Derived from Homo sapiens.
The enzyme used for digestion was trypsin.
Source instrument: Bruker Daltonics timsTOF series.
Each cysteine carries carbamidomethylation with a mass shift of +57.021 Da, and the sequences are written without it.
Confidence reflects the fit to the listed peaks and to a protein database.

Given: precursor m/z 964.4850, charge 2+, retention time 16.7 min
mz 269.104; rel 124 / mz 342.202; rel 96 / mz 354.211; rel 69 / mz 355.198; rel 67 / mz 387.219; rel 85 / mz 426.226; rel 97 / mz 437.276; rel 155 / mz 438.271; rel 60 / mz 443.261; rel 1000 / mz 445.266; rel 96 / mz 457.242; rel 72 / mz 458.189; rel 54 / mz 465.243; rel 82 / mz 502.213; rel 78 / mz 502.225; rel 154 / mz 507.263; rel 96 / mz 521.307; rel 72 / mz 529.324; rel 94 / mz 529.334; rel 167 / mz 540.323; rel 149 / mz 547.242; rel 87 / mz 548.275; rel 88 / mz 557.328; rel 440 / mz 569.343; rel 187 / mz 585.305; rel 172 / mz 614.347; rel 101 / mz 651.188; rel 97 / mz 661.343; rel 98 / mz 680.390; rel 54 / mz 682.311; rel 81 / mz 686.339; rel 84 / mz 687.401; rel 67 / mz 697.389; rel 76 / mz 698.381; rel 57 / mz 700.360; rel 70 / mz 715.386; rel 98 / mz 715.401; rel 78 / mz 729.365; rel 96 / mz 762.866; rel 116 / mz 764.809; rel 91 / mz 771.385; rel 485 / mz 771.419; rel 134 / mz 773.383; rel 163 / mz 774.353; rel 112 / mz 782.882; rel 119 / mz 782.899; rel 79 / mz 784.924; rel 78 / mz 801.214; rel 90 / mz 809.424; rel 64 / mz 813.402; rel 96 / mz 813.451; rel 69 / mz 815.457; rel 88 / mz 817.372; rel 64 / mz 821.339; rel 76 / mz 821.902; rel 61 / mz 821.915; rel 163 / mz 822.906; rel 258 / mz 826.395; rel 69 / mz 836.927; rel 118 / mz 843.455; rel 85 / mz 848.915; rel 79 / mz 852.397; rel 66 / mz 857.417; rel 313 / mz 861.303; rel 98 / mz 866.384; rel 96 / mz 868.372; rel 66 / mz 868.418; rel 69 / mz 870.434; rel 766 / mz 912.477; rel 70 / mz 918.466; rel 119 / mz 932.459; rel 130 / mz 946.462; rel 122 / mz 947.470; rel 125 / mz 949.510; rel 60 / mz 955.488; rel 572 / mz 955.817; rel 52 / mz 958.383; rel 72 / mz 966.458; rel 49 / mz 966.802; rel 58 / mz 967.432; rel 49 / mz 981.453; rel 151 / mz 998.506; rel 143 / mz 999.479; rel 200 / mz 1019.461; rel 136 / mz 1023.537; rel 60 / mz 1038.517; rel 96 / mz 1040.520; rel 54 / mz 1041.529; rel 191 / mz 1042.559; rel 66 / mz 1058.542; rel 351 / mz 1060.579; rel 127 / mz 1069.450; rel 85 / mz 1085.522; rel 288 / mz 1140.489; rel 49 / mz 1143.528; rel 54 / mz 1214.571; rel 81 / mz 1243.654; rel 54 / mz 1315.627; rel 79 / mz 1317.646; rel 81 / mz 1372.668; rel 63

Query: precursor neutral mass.
1926.955 Da [(m/z − 1.00728) × 2].

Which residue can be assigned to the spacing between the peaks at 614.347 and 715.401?
The gap equals 101.054 and corresponds to threonine (T), which has a residue mass of 101.048.

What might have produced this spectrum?
TIATGLGTQSQPSDGAPQAK
Reliability: 0.99

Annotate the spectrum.
443.261 = y4; 686.339 = y7 +DGA; 773.383 = y8 +S; 870.434 = y9 +P; 998.506 = y10 +Q; 1085.522 = y11 +S; 771.385 = y16²⁺; 821.902 = y17²⁺ +T; 857.417 = y18²⁺ +A; 387.219 = b4; 557.328 = b6 +GL; 614.347 = b7 +G; 715.401 = b8 +T; 843.455 = b9 +Q; 1058.542 = b11 +SQ; 981.453 = y10-NH3; 762.866 = y16-NH3²⁺; 813.402 = y17-NH3²⁺; 848.915 = y18-NH3²⁺; 697.389 = b8-H2O; 912.477 = b10-H2O; 1040.520 = b11-H2O; 1041.529 = b11-NH3; 529.334 = a6; 687.401 = a8; 815.457 = a9; 955.488 = p-H2O²⁺

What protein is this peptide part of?
GAS2-like protein 3 (GAS2L3, Q86XJ1), residues 528 to 547.

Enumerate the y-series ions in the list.
y4, y7, y8, y9, y10, y11, y16, y17 and y18.

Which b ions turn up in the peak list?
b4, b6, b7, b8, b9 and b11.

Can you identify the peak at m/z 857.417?
m/z 857.417 is y18²⁺: the last 18 residues (ATGLGTQSQPSDGAPQAK), charge 2+.